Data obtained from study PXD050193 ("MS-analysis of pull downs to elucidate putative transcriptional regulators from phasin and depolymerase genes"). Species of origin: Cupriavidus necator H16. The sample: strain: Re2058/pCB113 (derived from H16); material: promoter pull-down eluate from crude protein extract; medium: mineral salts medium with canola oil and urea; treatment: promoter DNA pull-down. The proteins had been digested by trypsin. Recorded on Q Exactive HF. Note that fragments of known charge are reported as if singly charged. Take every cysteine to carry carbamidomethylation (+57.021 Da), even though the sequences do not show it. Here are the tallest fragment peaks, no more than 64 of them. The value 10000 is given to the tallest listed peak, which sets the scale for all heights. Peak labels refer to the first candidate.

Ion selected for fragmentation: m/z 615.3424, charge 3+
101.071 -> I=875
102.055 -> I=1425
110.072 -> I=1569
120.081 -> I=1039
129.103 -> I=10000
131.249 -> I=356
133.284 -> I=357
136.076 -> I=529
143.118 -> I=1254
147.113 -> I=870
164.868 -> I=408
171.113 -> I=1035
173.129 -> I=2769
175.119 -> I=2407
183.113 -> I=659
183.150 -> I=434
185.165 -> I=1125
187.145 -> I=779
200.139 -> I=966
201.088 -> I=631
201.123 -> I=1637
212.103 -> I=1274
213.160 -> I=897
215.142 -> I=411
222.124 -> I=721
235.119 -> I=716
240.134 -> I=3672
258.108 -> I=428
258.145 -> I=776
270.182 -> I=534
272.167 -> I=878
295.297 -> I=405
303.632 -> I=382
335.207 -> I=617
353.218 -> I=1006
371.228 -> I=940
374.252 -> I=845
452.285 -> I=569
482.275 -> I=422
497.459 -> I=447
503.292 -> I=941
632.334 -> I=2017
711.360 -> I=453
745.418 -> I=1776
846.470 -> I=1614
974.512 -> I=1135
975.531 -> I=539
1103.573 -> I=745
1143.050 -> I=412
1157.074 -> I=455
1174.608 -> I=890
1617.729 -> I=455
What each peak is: b2-H2O = 240.134; y1 = 175.119; y5 = 632.334; y6 = 745.418; y7 = 846.470; a1 = 102.055; b3-H2O = 353.218; y4 = 503.292; b3 = 371.228; y11 = 1174.608; y3 = 374.252; b2 = 258.145; y10 = 1103.573; b4-H2O = 452.285; int. AEG = 258.108
Peptide call: EKLVTVAEGATLEEAKR
Confidence: 99%
Other contenders: n/a
Mods: none
Matched intensity: 34%
Bonds covered: 10 of 16
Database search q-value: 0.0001
Species: Cupriavidus necator
Measured neutral mass: 1843.005 Da